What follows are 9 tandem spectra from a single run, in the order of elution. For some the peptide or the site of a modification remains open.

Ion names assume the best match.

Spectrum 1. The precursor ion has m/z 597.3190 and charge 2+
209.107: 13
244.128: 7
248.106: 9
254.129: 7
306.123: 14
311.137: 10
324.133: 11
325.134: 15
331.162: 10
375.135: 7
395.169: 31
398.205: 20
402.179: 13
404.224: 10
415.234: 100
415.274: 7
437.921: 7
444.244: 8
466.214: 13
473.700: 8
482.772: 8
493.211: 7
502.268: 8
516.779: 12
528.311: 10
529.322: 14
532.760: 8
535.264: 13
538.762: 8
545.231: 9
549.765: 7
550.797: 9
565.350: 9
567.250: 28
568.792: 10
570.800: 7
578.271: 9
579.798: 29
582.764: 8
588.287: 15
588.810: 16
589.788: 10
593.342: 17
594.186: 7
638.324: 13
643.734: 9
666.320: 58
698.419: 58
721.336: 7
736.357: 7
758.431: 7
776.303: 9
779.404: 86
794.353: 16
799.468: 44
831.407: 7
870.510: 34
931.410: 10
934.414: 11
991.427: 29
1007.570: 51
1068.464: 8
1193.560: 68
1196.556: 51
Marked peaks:
* 398.21 = y4-NH3
* 415.23 = y4
* 528.31 = y5
* 567.25 = b6
* 588.81 = prec-NH3 2+
* 638.32 = a7
* 666.32 = b7
* 698.42 = y7
* 779.40 = b8
Best candidate: SEHAAAVLPNGK
Assignment confidence: 90%
Chemical formula: C51H84N16O17 | Calculated mass: 1192.6200 Da | Precursor error: +2.9 ppm | Bonds covered: 4 of 11 | Precursor neutral mass: 1192.623 Da

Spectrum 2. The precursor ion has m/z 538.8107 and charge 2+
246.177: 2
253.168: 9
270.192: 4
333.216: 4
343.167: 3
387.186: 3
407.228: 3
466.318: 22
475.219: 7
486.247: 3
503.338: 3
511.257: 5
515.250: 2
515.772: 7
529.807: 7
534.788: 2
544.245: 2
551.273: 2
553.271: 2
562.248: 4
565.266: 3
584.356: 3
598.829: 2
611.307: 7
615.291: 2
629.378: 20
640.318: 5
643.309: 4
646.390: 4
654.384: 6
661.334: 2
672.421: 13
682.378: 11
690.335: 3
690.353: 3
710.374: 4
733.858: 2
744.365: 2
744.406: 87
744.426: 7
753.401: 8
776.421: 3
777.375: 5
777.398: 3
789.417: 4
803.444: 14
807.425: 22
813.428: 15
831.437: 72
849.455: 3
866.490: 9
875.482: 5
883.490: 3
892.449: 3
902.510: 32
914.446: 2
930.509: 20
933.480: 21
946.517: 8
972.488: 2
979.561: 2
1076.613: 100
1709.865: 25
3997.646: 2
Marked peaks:
* 246.18 = y2
* 253.17 = b2-NH3
* 270.19 = b2
* 333.22 = y3
* 466.32 = b4
* 475.22 = internal PVYD
* 529.81 = prec-H2O 2+
* 611.31 = y5
* 629.38 = b5
* 710.37 = y6
* 744.41 = b6
* 789.42 = y7-H2O
* 803.44 = a7
* 807.43 = y7
* 813.43 = b7-H2O
* 831.44 = b7
* 902.51 = a8
* 930.51 = b8
* 1076.61 = prec
Best candidate: LRPVYDSVK
Assignment confidence: 99%
Chemical formula: C49H81N13O14 | Calculated mass: 1075.6026 Da | Precursor error: +3.9 ppm | Bonds covered: 7 of 8 | Precursor neutral mass: 1075.607 Da

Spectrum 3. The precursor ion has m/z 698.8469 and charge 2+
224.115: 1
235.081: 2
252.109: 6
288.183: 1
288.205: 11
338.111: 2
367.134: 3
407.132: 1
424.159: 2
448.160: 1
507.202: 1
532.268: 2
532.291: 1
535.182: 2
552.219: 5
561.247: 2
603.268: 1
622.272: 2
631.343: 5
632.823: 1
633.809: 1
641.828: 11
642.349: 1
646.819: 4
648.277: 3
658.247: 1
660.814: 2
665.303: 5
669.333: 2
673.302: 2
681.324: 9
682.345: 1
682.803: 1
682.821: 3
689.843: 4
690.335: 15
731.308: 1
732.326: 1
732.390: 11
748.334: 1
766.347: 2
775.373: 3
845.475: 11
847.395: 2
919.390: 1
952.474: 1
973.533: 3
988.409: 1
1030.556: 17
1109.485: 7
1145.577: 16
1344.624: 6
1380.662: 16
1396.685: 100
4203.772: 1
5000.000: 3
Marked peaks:
* 224.12 = a2
* 235.08 = b2-NH3
* 252.11 = b2
* 288.21 = y2
* 367.13 = b3
* 407.13 = b4-NH3
* 424.16 = b4
* 532.27 = y4
* 552.22 = b5
* 603.27 = b11-NH3 2+
* 631.34 = y5
* 632.82 = y11-H2O 2+
* 641.83 = y11 2+
* 648.28 = b6-NH3
* 665.30 = b6
* 689.84 = prec-H2O 2+
* 690.34 = prec-NH3 2+
* 732.39 = y6
* 748.33 = b7-H2O
* 766.35 = b7
* 845.48 = y7
* 847.40 = b8-H2O
* 973.53 = y8
* 1030.56 = y9
* 1109.49 = b10
* 1145.58 = y10
* 1396.69 = prec
Best candidate: NHDGQITVEDLR
Assignment confidence: 99%
Chemical formula: C57H93N19O22 | Calculated mass: 1395.6743 Da | Precursor error: +3.6 ppm | Bonds covered: 9 of 11 | Precursor neutral mass: 1395.679 Da

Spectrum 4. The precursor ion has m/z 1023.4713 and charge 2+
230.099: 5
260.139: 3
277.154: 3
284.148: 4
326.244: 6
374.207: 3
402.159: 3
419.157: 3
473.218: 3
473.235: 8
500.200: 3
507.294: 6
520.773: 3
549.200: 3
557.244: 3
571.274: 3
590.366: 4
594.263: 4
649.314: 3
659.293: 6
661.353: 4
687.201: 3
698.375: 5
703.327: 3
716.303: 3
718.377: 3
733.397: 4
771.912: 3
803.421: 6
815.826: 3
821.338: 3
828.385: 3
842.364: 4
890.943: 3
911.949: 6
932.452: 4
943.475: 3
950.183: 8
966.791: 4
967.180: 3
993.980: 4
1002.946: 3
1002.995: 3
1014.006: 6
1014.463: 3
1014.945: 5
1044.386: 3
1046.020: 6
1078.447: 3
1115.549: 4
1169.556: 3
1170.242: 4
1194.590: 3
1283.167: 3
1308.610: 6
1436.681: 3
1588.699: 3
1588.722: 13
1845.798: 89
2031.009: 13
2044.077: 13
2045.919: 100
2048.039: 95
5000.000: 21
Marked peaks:
* 402.16 = internal TNAD
* 661.35 = y6
* 803.42 = y8
* 1014.46 = prec-H2O 2+
* 1014.95 = prec-NH3 2+
* 1588.72 = y14
* 1845.80 = y16
* 2045.92 = prec
Best candidate: SIPC[Carbamidomethyl]PYC[Carbamidomethyl]SFMAATNADLK
Assignment confidence: 60%
Precursor neutral mass: 2044.928 Da

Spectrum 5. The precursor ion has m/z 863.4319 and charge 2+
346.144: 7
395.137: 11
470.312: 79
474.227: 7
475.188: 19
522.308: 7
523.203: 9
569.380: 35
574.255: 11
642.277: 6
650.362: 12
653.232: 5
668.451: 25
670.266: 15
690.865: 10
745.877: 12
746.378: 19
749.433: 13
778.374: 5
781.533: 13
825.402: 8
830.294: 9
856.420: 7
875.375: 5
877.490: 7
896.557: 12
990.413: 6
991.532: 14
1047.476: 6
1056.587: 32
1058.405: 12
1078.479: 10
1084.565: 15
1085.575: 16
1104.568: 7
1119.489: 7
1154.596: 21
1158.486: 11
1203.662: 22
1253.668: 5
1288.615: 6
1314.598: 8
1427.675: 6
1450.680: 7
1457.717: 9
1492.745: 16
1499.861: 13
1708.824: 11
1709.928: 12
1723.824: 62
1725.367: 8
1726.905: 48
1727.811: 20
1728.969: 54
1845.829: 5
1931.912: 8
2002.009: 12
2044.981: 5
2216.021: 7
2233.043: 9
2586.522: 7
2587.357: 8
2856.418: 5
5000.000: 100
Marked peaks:
* 395.14 = b3
* 470.31 = y4
* 569.38 = y5
* 653.23 = b5-H2O
* 668.45 = y6
* 746.38 = y12 2+
* 781.53 = y7
* 1058.41 = b8
Best candidate: AYC[Carbamidomethyl]EFC[Carbamidomethyl]NLVVPVVR
Assignment confidence: 90%
Chemical formula: C77H120N20O21S2 | Calculated mass: 1724.8378 Da | Precursor error: +6.6 ppm | Bonds covered: 6 of 13 | Precursor neutral mass: 1724.849 Da

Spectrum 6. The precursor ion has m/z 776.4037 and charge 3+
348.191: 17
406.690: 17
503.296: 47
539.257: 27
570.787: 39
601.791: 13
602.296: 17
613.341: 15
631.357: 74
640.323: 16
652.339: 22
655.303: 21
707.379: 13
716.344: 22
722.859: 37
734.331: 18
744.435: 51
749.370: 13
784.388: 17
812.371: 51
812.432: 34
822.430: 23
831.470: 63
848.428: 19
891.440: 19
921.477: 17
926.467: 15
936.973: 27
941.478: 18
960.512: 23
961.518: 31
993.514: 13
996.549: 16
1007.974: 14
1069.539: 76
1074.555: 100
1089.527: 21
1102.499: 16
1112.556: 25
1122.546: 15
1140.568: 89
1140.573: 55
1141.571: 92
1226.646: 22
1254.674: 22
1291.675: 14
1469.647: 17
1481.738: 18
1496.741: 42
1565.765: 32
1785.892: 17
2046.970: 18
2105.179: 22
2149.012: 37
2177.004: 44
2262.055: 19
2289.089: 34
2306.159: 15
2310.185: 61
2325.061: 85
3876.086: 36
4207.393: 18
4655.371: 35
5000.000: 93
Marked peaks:
* 503.30 = y4
* 570.79 = b10 2+
* 602.30 = b5
* 613.34 = y5-H2O
* 631.36 = y5
* 744.44 = y6
* 812.43 = b7
* 831.47 = y7
* 941.48 = b8
* 960.51 = y8
* 1069.54 = b9
* 1074.56 = y9
* 1140.57 = b10
* 1141.57 = b10 isotope
* 1496.74 = b13
* 1565.77 = b14-H2O
Best candidate: TYIHSPIEQAINESLQTVQR
Assignment confidence: 99%
Chemical formula: C101H163N29O34 | Calculated mass: 2326.1917 Da | Precursor error: -1.1 ppm | Bonds covered: 11 of 19 | Precursor neutral mass: 2326.189 Da

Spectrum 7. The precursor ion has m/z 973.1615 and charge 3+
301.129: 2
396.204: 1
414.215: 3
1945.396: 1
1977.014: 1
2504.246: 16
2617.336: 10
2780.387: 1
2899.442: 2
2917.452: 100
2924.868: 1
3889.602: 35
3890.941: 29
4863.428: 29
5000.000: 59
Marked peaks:
* 301.13 = b2
* 396.20 = b3-H2O
* 414.22 = b3
* 1977.01 = y17
* 2504.25 = y22
* 2617.34 = y23
* 2780.39 = y24
* 2917.45 = prec
Best candidate: HYLPETAEILMPSDIQYGIDVSNRR
Assignment confidence: 55%
Lower-ranked matches: HYLPETAEILM[Oxidation]PSDIQYGLDVANRR (5%)
Precursor neutral mass: 2916.463 Da

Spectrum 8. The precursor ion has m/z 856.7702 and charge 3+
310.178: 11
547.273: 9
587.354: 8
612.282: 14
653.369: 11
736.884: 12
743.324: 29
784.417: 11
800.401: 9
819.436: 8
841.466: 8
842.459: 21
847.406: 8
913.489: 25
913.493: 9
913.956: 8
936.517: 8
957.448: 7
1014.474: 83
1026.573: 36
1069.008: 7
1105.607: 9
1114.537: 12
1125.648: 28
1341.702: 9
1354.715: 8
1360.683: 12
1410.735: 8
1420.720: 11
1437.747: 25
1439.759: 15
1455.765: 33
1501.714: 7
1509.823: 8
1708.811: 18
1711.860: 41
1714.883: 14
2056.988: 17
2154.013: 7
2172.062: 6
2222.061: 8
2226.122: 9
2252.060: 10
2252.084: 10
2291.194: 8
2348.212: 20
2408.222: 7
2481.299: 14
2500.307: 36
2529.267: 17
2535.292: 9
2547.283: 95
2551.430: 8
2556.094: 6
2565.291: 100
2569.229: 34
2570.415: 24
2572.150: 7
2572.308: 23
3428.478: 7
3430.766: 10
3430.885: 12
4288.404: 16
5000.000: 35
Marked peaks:
* 310.18 = y2
* 612.28 = y5
* 743.32 = y6
* 842.46 = b7
* 913.49 = b8
* 957.45 = y8
* 1014.47 = y9
* 1026.57 = b9
* 1125.65 = b10
* 1354.72 = b12
* 1437.75 = b13-H2O
* 1455.77 = b13
Best candidate: KINVQC[Carbamidomethyl]VALVNDTVGTLMAC[Carbamidomethyl]AYK
Assignment confidence: 99%
Chemical formula: C110H186N30O34S3 | Calculated mass: 2567.2910 Da | Precursor error: -0.9 ppm | Bonds covered: 11 of 22 | Precursor neutral mass: 2567.289 Da

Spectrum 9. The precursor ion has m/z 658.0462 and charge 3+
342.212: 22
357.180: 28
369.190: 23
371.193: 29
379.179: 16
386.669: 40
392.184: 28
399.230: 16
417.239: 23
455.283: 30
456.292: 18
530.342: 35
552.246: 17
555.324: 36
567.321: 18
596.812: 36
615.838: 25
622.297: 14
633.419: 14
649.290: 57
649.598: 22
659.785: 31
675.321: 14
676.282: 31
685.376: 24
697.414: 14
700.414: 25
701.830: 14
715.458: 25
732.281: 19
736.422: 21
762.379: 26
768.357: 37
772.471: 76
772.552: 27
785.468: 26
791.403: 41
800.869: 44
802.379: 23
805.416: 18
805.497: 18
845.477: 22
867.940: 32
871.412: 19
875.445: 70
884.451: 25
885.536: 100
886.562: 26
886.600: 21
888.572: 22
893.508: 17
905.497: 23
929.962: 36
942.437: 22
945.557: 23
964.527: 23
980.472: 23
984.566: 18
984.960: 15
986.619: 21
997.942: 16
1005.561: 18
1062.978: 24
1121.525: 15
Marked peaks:
* 399.23 = y3-H2O
* 417.24 = y3
* 455.28 = b4
* 875.45 = b7
* 885.54 = y7
Best candidate: LIDLYEQIVIELIELR
Assignment confidence: 90%
Chemical formula: C92H154N20O27 | Calculated mass: 1971.1292 Da | Precursor error: -6.3 ppm | Bonds covered: 4 of 15 | Precursor neutral mass: 1971.117 Da

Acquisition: The sample was obtained from Adineta vaga. Experimental condition: material: whole animal soluble protein extract. The proteins had been digested by trypsin. Instrument | timsTOF Pro.